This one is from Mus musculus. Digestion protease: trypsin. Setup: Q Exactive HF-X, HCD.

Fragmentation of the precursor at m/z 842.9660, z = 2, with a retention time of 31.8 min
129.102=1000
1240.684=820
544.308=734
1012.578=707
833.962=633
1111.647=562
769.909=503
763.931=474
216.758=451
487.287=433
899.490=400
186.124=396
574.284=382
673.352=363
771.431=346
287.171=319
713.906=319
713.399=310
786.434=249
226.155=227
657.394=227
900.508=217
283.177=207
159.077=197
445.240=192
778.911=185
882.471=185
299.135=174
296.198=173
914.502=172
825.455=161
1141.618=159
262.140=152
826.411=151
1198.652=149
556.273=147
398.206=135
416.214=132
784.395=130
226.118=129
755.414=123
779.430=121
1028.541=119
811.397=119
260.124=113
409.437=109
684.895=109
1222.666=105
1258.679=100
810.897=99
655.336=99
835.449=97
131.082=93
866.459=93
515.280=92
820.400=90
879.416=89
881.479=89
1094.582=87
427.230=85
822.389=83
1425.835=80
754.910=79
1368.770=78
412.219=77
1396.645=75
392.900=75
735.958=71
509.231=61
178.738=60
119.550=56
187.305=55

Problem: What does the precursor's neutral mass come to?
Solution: Result 1683.917 Da; calc: (m/z − 1.00728) × 2.

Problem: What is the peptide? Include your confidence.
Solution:
* SATGKEVLQNLGPKDK	very high, 99%

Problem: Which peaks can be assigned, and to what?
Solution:
- 262.140: y2
- 487.287: y4
- 544.308: y5
- 657.394: y6
- 771.431: y7
- 899.490: y8
- 1012.578: y9
- 1111.647: y10
- 1240.684: y11
- 1368.770: y12
- 684.895: y12++
- 713.399: y13++
- 763.931: y14++
- 159.077: b2
- 260.124: b3
- 445.240: b5
- 574.284: b6
- 673.352: b7
- 786.434: b8
- 914.502: b9
- 1028.541: b10
- 1141.618: b11
- 1198.652: b12
- 769.909: b15++
- 129.102: y1-H2O
- 881.479: y8-H2O
- 882.471: y8-NH3
- 1222.666: y11-H2O
- 755.414: y14-NH3++
- 299.135: b4-H2O
- 427.230: b5-H2O
- 556.273: b6-H2O
- 655.336: b7-H2O
- 131.082: a2
- 833.962: parent-H2O++
- 186.124: int GK
- 226.155: int PK
- 283.177: int GPK
- 287.171: int TGK
- 398.206: int GPKD
- 416.214: int TGKE
- 713.906: y13++ iso1

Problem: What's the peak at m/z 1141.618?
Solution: m/z 1141.618 is due to b11, that is, the first 11 residues (SATGKEVLQNL), charge 1+.

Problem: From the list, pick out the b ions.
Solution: b2, b3, b5, b6, b7, b8, b9, b10, b11, b12 and b15.

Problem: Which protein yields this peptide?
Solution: Dihydropyrimidinase-like 3 (Dpysl3, E9PWE8), residues 111 to 126.

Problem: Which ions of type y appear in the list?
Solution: y2, y4, y5, y6, y7, y8, y9, y10, y11, y12, y13 and y14.